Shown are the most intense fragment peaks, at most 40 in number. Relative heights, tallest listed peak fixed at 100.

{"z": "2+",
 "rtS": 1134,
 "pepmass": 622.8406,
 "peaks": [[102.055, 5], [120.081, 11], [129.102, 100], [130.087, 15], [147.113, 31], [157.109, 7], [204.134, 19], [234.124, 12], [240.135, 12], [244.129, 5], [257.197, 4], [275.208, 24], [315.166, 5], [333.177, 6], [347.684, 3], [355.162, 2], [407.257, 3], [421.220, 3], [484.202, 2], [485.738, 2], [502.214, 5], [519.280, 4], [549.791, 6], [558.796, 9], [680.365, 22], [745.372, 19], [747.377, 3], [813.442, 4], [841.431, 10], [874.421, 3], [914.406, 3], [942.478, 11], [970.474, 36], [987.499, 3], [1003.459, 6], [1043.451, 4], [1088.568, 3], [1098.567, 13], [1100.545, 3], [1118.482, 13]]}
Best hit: RHLTGEFEKK (confidence 0.99)
Chemical formula: C55H89N17O16
Precursor error: -0.5 ppm
Neutral mass: 1243.667 Da
Order not shown by the fragments: H2-L3, T4-G5
Explained peaks: 147.113 (y(1)) | 275.208 (y(2)) | 680.365 (y(5)) | 1088.568 (y(9)) | 407.257 (b(3)) | 347.684 (b(6)++) | 841.431 (b(7)) | 421.220 (b(7)++) | 970.474 (b(8)) | 485.738 (b(8)++) | 1098.567 (b(9)) | 549.791 (b(9)++) | 129.102 (y(1)-H2O) | 130.087 (y(1)-NH3) | 257.197 (y(2)-H2O) | 813.442 (a(7)) | 942.478 (a(8)) | 102.055 (imm. E) | 120.081 (imm. F)

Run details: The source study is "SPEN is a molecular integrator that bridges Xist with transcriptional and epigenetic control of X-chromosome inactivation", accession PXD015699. The origin of the sample is Mus musculus. The study asks how the Xist-binding protein SPEN mediates gene silencing during X-chromosome loss of activity in mouse embryos and embryonic stem cells. Proteomics after GFP-trap pull-down from nuclear extracts was used to identify protein partners of SPEN's SPOC domain. Sample conditions: material: nuclear extract; extract: GFP-trap immunoprecipitate. The peptides result from digestion with trypsin. The spectra come from Q Exactive HF-X, and fragmentation was by HCD.